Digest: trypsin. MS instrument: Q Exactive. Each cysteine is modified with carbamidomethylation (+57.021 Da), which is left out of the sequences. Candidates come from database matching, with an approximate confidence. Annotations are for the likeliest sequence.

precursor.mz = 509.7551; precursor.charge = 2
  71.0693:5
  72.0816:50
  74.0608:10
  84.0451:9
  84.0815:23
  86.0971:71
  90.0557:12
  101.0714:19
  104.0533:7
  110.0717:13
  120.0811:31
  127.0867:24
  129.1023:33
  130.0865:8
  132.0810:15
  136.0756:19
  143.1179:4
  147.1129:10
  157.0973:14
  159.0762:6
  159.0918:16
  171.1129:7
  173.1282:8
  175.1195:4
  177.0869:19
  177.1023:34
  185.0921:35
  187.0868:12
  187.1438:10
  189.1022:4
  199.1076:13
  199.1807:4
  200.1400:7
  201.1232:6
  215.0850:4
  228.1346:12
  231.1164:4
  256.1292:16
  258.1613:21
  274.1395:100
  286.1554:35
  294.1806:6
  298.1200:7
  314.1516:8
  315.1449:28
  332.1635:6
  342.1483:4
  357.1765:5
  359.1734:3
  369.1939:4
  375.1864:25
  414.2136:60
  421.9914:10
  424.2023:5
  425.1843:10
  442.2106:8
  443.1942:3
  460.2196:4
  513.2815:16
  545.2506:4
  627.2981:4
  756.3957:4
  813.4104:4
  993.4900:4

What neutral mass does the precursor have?
The m/z less the proton mass (1.00728), all multiplied by 2, is 1017.496 Da.

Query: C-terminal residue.
The residue is alanine (A).

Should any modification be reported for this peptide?
No, nothing to report.

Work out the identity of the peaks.
90.0557 [y1 +A]; 177.0869 [y2 +S]; 274.1395 [y3 +P]; 375.1864 [y4 +T]; 286.1554 [b2 +VW]; 414.2136 [b3 +Q]; 513.2815 [b4 +V]; 159.0762 [y2-H2O]; 256.1292 [y3-H2O]; 357.1765 [y4-H2O]; 627.2981 [b5-NH3]; 258.1613 [a2]; 314.1516 [internal-VMT-H2O]; 332.1635 [internal-VMT]; 359.1734 [internal-QVM]; 460.2196 [internal-QVMT]; 545.2506 [internal-WQVM]; 72.0816 [imm V]; 74.0608 [imm T]; 84.0451 [imm Q-NH3]; 101.0714 [imm Q]; 104.0533 [imm M]; 159.0918 [imm W]

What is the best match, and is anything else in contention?
VWQVMTPSA (99%)